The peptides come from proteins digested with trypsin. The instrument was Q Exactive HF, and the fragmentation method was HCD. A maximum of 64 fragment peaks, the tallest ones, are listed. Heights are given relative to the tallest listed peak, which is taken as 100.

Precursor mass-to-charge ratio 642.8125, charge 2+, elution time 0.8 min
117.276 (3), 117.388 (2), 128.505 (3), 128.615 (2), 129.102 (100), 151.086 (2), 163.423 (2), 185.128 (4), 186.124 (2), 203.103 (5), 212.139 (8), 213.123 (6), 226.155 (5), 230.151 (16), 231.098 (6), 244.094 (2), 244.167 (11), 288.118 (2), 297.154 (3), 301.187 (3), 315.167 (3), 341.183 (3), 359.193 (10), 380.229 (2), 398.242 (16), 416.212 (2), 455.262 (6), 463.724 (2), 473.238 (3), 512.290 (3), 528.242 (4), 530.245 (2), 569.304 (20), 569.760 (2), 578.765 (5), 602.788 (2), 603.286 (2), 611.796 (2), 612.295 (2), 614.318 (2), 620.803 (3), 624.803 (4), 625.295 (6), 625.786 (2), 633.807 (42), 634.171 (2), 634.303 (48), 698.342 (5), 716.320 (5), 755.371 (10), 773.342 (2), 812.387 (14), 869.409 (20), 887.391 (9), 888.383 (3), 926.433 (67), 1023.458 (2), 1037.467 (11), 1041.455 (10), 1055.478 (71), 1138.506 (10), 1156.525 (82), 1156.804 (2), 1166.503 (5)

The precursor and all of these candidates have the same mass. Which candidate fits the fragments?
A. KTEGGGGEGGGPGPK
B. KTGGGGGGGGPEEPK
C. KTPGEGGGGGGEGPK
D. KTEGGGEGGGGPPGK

A fits best. b and y ions matched to peaks: 26 for A, 9 for B, 10 for C and 23 for D.

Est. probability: 99%
Ion assignments: 244.167 [y2 +PK], 301.187 [y3 +G], 398.242 [y4 +P], 455.262 [y5 +G], 512.290 [y6 +G], 569.304 [y7 +G], 698.342 [y8 +E], 755.371 [y9 +G], 812.387 [y10 +G], 869.409 [y11 +G], 926.433 [y12 +G], 463.724 [y12^2+], 1055.478 [y13 +E], 528.242 [y13^2+], 1156.525 [y14 +T], 578.765 [y14^2+], 230.151 [b2 +KT], 359.193 [b3 +E], 416.212 [b4 +G], 473.238 [b5 +G], 716.320 [b8 +GGE], 773.342 [b9 +G], 887.391 [b11 +GG], 1041.455 [b13 +PG], 1138.506 [b14 +P], 569.760 [b14^2+], 129.102 [y1-H2O], 226.155 [y2-H2O], 380.229 [y4-H2O], 1037.467 [y13-H2O], 212.139 [b2-H2O], 213.123 [b2-NH3], 341.183 [b3-H2O], 1023.458 [b13-H2O], 633.807 [prec-H2O^2+], 634.303 [prec-NH3^2+], 203.103 [internal TE-CO], 231.098 [internal TE], 244.094 [internal EGG], 288.118 [internal TEG]